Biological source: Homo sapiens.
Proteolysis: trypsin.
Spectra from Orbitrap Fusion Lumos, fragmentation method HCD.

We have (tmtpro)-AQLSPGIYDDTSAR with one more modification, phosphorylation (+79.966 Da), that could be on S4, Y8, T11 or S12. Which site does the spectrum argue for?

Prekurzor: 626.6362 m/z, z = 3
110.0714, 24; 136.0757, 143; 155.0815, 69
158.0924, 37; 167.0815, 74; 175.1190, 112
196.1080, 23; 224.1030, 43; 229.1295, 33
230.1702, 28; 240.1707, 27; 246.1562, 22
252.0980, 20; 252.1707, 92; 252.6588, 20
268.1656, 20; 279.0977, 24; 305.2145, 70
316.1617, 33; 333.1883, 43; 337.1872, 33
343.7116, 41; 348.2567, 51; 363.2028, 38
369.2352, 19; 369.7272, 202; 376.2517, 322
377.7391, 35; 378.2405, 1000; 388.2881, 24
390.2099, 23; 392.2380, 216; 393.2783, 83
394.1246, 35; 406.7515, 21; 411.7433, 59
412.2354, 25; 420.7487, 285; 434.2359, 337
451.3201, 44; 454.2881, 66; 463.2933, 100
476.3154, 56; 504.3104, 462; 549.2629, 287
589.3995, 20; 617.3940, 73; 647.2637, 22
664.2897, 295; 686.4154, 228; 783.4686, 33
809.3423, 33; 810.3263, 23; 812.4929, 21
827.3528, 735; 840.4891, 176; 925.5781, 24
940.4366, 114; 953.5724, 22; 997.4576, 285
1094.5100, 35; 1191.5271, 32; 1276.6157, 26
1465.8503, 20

Result: site S4, (tmtpro)-AQLS(ph)PGIYDDTSAR. S4 fits y7 at 827.3528, y8 at 940.4366 and y9 at 997.4576; the alternative, Y8, fails to. The signal assigned to y4 at 434.2359, y6 at 664.2897 and y7 at 827.3528 is compatible with S4 and not with T11. The assignment to S4 agrees with y4 at 434.2359, y6 at 664.2897 and y7 at 827.3528, while the assignment to S12 does not.

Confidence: 0.99
Peaks accounted for: 175.1190 is y1; 246.1562 is y2; 333.1883 is y3; 434.2359 is y4; 549.2629 is y5; 664.2897 is y6; 827.3528 is y7; 940.4366 is y8; 997.4576 is y9; 1094.5100 is y10; 376.2517 is b1; 504.3104 is b2; 617.3940 is b3; 158.0924 is y1-NH3; 229.1295 is y2-NH3; 316.1617 is y3-NH3; 647.2637 is y6-NH3; 809.3423 is y7-H2O; 810.3263 is y7-NH3; 1276.6157 is y12-H3PO4; 686.4154 is b4-H3PO4; 783.4686 is b5-H3PO4; 840.4891 is b6-H3PO4; 953.5724 is b7-H3PO4; 348.2567 is a1; 476.3154 is a2; 589.3995 is a3; 155.0815 is internal PG; 268.1656 is internal PGI; 279.0977 is internal YD; 394.1246 is internal YDD; 136.0757 is imm Y; 305.2145 is intact tag